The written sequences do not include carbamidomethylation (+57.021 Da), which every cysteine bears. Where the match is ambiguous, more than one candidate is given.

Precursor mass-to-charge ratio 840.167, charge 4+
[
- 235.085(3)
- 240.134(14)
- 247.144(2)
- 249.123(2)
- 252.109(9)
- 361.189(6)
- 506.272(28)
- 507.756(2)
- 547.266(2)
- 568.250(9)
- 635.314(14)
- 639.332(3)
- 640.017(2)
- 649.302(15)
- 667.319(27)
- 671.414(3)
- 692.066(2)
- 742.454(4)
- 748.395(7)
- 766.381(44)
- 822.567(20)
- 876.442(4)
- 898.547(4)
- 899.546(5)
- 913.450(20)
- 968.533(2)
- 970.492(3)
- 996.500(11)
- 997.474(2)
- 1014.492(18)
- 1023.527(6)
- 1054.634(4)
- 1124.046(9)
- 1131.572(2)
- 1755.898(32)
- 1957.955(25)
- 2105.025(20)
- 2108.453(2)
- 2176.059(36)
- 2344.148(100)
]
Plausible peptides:
- NHTQSVVFTPAAFSDYRVWQFQIEPFSR - 0.99
PTMs: none; Elemental formula: C156H221N41O43; Bonds covered: 15 of 27; Source protein: Putative Alpha/beta hydrolase fold (NVIE_007160, A0A060HI25); Taxon: Nitrososphaera viennensis; Neutral mass: 3356.639 Da
Assigned peaks:
235.085	b2-NH3
240.134	int(PAA)
247.144	int(VF)
249.123	int(FT)
252.109	b2
506.272	y4
507.756	b9^2
568.250	b5
635.314	y5
649.302	b6-H2O
667.319	b6
748.395	y6
766.381	b7
913.450	b8
996.500	b9-H2O
997.474	b9-NH3
1014.492	b9
1023.527	y8
1124.046	y18^2
1755.898	y13
1957.955	y15
2105.025	y16
2176.059	y17
2344.148	y19

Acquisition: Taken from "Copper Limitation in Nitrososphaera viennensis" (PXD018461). The biological material was derived from Nitrososphaera viennensis EN76. The sample: strain: EN76; material: cells; treatment: copper limitation (TETA chelator); time: 13 days; extract: TRIzol protein extract. The protease here was trypsin. Instrument used: Q Exactive Plus. Fragments with a clear isotope pattern were recalculated as singly charged ions.